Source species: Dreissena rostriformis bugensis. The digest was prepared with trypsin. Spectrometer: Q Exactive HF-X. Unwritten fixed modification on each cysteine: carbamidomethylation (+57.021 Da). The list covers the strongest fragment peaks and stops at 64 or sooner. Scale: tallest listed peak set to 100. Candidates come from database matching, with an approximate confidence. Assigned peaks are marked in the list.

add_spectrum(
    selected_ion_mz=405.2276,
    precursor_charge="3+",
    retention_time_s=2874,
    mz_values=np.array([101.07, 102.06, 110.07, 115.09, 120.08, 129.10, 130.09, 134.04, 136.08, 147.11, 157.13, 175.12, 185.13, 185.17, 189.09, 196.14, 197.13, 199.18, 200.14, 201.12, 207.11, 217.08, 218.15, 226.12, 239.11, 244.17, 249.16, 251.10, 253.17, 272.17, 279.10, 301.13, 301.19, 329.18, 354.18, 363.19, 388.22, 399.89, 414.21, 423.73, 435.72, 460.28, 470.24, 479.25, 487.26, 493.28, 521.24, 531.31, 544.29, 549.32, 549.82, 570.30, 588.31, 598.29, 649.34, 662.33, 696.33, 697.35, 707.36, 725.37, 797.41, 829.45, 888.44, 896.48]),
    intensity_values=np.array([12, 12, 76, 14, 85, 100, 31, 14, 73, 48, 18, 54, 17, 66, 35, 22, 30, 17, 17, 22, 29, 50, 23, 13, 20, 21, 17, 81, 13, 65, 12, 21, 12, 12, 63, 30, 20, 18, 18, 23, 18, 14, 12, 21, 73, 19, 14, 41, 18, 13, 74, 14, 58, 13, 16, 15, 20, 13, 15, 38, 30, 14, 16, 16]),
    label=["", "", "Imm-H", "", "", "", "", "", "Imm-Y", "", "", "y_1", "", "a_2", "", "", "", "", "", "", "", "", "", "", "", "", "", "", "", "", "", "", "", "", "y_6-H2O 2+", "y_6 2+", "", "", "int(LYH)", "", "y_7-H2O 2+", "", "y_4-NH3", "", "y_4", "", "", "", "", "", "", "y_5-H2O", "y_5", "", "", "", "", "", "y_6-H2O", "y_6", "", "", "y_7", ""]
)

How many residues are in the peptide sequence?
10 residues.

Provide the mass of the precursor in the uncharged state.
(m/z − 1.00728) × 3 = 1212.661 Da.

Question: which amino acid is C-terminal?
Arginine, R.

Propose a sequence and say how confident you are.
VILYHTPNTR - 99%

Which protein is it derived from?
FZ domain-containing protein (DPMN_184220, A0A9D4DI38, Dreissena polymorpha), residues 593 to 602 (not unique: other genes encoding it, 1).

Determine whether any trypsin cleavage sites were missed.
No missed sites.